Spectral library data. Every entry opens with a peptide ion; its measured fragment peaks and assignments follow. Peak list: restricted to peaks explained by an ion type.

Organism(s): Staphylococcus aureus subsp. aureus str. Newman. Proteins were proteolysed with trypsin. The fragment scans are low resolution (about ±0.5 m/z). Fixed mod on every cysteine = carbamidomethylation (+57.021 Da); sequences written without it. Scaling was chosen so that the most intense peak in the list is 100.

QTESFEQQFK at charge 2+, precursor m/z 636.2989
294.1 | 12 <y2>;
404.3 | 15 <y3-H2O>;
405.3 | 18 <y3-NH3>;
422.2 | 19 <y3>;
572.5 | 39 <y9^2>;
627.1 | 100 <prec-H2O^2>;
850.4 | 55 <b7>;
913.6 | 9 <y7>;
978.5 | 18 <b8>;
979.6 | 5 <b8 isotope>;
1125.6 | 26 <b9 or y9-H2O>;
1143.6 | 21 <y9>
Conf.: very likely, 85%

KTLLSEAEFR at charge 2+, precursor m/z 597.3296
230.1 | 2 <b2>;
322.2 | 17 <y2>;
325.3 | 2 <b3-H2O>;
438.5 | 2 <b4-H2O>;
451.2 | 3 <y3>;
456.4 | 6 <b4>;
522.2 | 9 <y4>;
523.1 | 3 <y4 isotope>;
588.3 | 100 <prec-H2O^2>;
651.5 | 11 <y5>;
672.3 | 5 <b6>;
720.4 | 3 <y6-H2O>;
738.4 | 37 <y6>;
739.4 | 3 <y6 isotope>;
851.5 | 22 <y7>;
872.5 | 18 <b8>;
964.5 | 29 <y8>;
1047.6 | 12 <y9-H2O>;
1065.6 | 36 <y9>;
1066.4 | 4 <y9 isotope>
Conf.: near certain, 99%

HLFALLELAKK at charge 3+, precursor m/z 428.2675
129.2 | 3 <y1-H2O>;
147.2 | 5 <y1>;
223.1 | 4 <a2>;
230.2 | 3 <y4^2>;
251.1 | 8 <b2>;
257.2 | 3 <y2-H2O>;
275.3 | 5 <y2>;
285.8 | 16 <y5-H2O^2>;
294.8 | 7 <y5^2>;
328.3 | 4 <y3-H2O>;
346.3 | 26 <y3>;
351.4 | 21 <y6^2>;
407.8 | 7 <y7^2>;
459.4 | 53 <y4>;
469.3 | 29 <b4>;
517.0 | 44 <y9^2>;
570.5 | 12 <y5-H2O>;
573.5 | 29 <y10^2>;
582.4 | 100 <b5>;
583.5 | 11 <b5 isotope>;
588.5 | 69 <y5>;
589.5 | 6 <y5 isotope>;
695.6 | 32 <b6>;
696.6 | 4 <b6 isotope>;
701.5 | 20 <y6>;
702.6 | 2 <y6 isotope>;
814.6 | 3 <y7>;
824.5 | 16 <b7>;
825.6 | 2 <b7 isotope>;
937.6 | 2 <b8>
Conf.: near certain, 99%

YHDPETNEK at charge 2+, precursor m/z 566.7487
273.1 | 6 <a2>;
284.1 | 12 <b2-NH3>;
301.1 | 55 <b2>;
398.2 | 7 <b3-H2O>;
416.2 | 48 <b3>;
417.2 | 2 <b3 isotope>;
485.3 | 34 <y8^2>;
491.3 | 7 <y4>;
557.5 | 51 <prec-H2O^2>;
642.2 | 6 <b5>;
699.4 | 2 <y6-H2O>;
717.4 | 90 <y6>;
718.5 | 5 <y6 isotope>;
814.5 | 4 <y7-H2O>;
815.6 | 2 <y7-H2O isotope>;
832.4 | 100 <y7>;
833.4 | 7 <y7 isotope>;
986.5 | 4 <b8>;
987.6 | 2 <b8 isotope>
Conf.: near certain, 99%

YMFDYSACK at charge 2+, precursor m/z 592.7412
267.1 | 20 <a2>;
295.1 | 14 <b2>;
307.2 | 2 <y2>;
442.2 | 3 <b3>;
445.8 | 2 <y7^2>;
465.3 | 6 <y4>;
511.3 | 2 <y8^2>;
557.2 | 4 <b4>;
583.5 | 27 <prec-H2O^2>;
628.3 | 9 <y5>;
720.4 | 3 <b5>;
743.4 | 19 <y6>;
890.4 | 100 <y7>;
1021.5 | 5 <y8>
Conf.: near certain, 99%

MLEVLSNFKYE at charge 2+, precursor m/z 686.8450
217.0 | 10 <a2>;
245.0 | 12 <b2>;
311.1 | 34 <y2>;
374.1 | 15 <b3>;
439.2 | 15 <y3>;
455.1 | 8 <b4-H2O>;
473.1 | 22 <b4>;
558.3 | 16 <a5>;
586.3 | 53 <y4 or b5>;
673.4 | 14 <b6>;
677.6 | 10 <prec-H2O^2>;
700.4 | 19 <y5>;
769.4 | 10 <b7-H2O>;
787.4 | 100 <y6 or b7>;
900.4 | 60 <y7>;
934.4 | 34 <b8>;
981.6 | 4 <y8-H2O>;
999.6 | 28 <y8>;
1062.7 | 58 <b9>;
1110.6 | 3 <y9-H2O>;
1128.5 | 36 <y9>;
1129.4 | 4 <y9 isotope>;
1207.7 | 3 <b10-H2O>;
1225.7 | 35 <b10>;
1241.7 | 4 <y10>
Conf.: near certain, 99%